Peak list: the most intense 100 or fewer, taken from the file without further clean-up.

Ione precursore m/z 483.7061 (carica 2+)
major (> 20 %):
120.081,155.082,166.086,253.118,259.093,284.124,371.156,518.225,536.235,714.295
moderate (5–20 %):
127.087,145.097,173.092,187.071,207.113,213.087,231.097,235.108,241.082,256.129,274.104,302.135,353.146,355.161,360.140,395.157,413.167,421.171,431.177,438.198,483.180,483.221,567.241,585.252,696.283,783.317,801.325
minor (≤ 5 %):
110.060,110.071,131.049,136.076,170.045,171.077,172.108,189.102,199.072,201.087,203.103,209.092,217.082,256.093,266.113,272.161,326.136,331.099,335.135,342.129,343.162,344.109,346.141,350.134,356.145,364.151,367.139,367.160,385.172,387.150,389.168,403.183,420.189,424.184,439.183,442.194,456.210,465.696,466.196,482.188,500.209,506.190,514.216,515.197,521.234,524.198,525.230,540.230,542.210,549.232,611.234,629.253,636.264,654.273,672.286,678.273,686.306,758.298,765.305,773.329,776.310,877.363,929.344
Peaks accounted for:
- 120.081: imm F
- 145.097: a(2)
- 155.082: b(2)-H2O
- 166.086: y(1)
- 173.092: b(2)
- 187.071: GE internal
- 199.072: ES-H2O internal
- 203.103: TE-CO internal
- 213.087: TE-H2O internal
- 217.082: ES internal
- 231.097: TE internal
- 235.108: y(2)-H2O
- 241.082: EE-H2O internal
- 253.118: y(2)
- 256.093: GES-H2O internal
- 259.093: EE internal
- 274.104: GES internal
- 284.124: b(3)-H2O
- 302.135: b(3)
- 342.129: TEE-H2O internal
- 356.145: EEP internal
- 360.140: TEE internal
- 364.151: y(3)-H2O
- 371.156: PGES internal
- 403.183: a(4)
- 413.167: b(4)-H2O
- 421.171: y(4)-H2O
- 431.177: b(4)
- 439.183: y(4)
- 518.225: y(5)-H2O
- 536.235: y(5)
- 567.241: b(6)-H2O
- 585.252: b(6)
- 696.283: b(7)-H2O
- 714.295: b(7)
- 773.329: a(8)
- 776.310: y(7)-H2O
- 783.317: b(8)-H2O
- 801.325: b(8)
- 877.363: y(8)-H2O
Top hit: ATEEPGESF (firm, 99%)
Molecular formula: C41H59N9O18
Calculated monoisotopic mass: 965.3978 Da
Error: -0.2 ppm
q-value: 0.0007
Protein match: Interleukin-32 (IL32, P24001)
Protein positions: 142-150
Organism: Homo sapiens
Precursor neutral mass: 965.398 Da

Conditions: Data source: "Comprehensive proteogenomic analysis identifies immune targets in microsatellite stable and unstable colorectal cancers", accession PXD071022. organism=Homo sapiens. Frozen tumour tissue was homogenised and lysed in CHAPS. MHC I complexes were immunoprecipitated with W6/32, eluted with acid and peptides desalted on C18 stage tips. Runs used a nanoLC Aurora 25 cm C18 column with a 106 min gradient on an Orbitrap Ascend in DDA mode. Sample details: material: primary tumor tissue (sigmoid colon); clinical group: colon adenocarcinoma; extract: HLA class I peptides (W6/32 immunoprecipitation). The peptides went into the measurement without being digested by a protease. The instrument was Orbitrap Ascend.